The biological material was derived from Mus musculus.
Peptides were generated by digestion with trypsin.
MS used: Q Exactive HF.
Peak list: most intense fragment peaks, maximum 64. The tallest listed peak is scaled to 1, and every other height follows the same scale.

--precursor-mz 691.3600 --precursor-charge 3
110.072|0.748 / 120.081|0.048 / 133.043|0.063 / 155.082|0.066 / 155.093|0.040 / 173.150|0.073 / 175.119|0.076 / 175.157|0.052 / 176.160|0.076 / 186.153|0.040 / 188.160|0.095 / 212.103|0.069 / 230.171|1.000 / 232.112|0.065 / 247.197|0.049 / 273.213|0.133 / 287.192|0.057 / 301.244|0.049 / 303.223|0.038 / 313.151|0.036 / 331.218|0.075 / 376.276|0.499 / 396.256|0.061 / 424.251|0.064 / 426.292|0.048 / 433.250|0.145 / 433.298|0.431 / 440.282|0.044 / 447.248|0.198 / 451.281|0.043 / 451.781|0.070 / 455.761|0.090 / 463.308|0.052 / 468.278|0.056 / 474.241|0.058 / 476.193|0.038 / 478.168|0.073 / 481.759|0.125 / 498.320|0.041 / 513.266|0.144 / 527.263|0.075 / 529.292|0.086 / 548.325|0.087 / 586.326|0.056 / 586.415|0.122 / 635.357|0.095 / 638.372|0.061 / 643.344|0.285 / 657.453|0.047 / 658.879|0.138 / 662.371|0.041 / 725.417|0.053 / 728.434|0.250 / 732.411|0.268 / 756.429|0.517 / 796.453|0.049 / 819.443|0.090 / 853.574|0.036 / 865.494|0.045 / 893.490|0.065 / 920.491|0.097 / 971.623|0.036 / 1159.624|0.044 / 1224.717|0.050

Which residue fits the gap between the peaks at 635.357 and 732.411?
A difference of 97.054 is observed; it matches proline (P), residue mass 97.053.

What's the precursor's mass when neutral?
By the relation M = (m/z − 1.00728) × 3, M is 2071.058 Da.

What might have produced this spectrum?
[TMT6plex]-PVC[Carbamidomethyl]GLHC[Carbamidomethyl]VTSPSDGK[TMT6plex] (0.99)

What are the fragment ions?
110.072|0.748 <immonium H> / 120.081|0.048 <n/a> / 133.043|0.063 <immonium C(cam)> / 155.082|0.066 <n/a> / 155.093|0.040 <n/a> / 173.150|0.073 <n/a> / 175.119|0.076 <n/a> / 175.157|0.052 <n/a> / 176.160|0.076 <n/a> / 186.153|0.040 <n/a> / 188.160|0.095 <n/a> / 212.103|0.069 <n/a> / 230.171|1.000 <whole tag> / 232.112|0.065 <n/a> / 247.197|0.049 <n/a> / 273.213|0.133 <n/a> / 287.192|0.057 <n/a> / 301.244|0.049 <n/a> / 303.223|0.038 <n/a> / 313.151|0.036 <n/a> / 331.218|0.075 <n/a> / 376.276|0.499 <y1+> / 396.256|0.061 <n/a> / 424.251|0.064 <n/a> / 426.292|0.048 <b2+> / 433.250|0.145 <n/a> / 433.298|0.431 <y2+> / 440.282|0.044 <n/a> / 447.248|0.198 <b6++> / 451.281|0.043 <n/a> / 451.781|0.070 <n/a> / 455.761|0.090 <n/a> / 463.308|0.052 <n/a> / 468.278|0.056 <n/a> / 474.241|0.058 <n/a> / 476.193|0.038 <n/a> / 478.168|0.073 <n/a> / 481.759|0.125 <n/a> / 498.320|0.041 <n/a> / 513.266|0.144 <n/a> / 527.263|0.075 <b7++> / 529.292|0.086 <n/a> / 548.325|0.087 <y3+> / 586.326|0.056 <b3+> / 586.415|0.122 <n/a> / 635.357|0.095 <y4+> / 638.372|0.061 <n/a> / 643.344|0.285 <b4+> / 657.453|0.047 <n/a> / 658.879|0.138 <n/a> / 662.371|0.041 <n/a> / 725.417|0.053 <n/a> / 728.434|0.250 <a5+> / 732.411|0.268 <y5+> / 756.429|0.517 <b5+> / 796.453|0.049 <n/a> / 819.443|0.090 <y6+> / 853.574|0.036 <n/a> / 865.494|0.045 <a6+> / 893.490|0.065 <b6+> / 920.491|0.097 <y7+> / 971.623|0.036 <n/a> / 1159.624|0.044 <n/a> / 1224.717|0.050 <n/a>

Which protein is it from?
Phosphatidylserine decarboxylase proenzyme, mitochondrial (Pisd, Q8BSF4), residues 176 to 190.

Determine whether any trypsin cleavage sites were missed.
No missed cleavages.

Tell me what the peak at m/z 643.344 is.
m/z 643.344, ion b4+, the first 4 residues (PVCG), charge 1+.